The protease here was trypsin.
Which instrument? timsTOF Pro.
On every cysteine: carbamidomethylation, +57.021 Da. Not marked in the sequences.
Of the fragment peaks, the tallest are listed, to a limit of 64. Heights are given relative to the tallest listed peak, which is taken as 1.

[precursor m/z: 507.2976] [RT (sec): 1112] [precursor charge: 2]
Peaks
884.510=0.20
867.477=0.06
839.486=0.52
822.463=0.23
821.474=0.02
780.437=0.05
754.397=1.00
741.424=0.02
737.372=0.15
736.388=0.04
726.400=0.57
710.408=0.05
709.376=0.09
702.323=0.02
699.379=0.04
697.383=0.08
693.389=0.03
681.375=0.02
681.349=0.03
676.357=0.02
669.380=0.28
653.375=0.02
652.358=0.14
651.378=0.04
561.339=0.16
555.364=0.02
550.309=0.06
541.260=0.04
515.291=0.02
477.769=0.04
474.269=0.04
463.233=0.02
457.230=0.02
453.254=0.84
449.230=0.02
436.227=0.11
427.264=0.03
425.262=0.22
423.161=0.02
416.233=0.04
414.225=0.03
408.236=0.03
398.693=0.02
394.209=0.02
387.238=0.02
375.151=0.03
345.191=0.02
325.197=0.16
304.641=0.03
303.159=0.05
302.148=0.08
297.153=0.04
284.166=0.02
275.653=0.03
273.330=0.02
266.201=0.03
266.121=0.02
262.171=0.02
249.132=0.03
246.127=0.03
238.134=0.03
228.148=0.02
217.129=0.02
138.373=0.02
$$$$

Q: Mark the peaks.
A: 275.65 = b5^2, 297.15 = int PAQ, 302.15 = int PFG, 325.20 = b3, 394.21 = int PAQP, 425.26 = a4, 436.23 = b4-NH3, 453.25 = b4, 550.31 = b5, 561.34 = y5, 669.38 = a6, 697.38 = b6, 726.40 = a7, 736.39 = b7-H2O, 737.37 = b7-NH3, 754.40 = b7, 839.49 = a8, 867.48 = b8

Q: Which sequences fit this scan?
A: RPAQPFGLK
Estimated confidence: very strong, 99%
Close rivals: -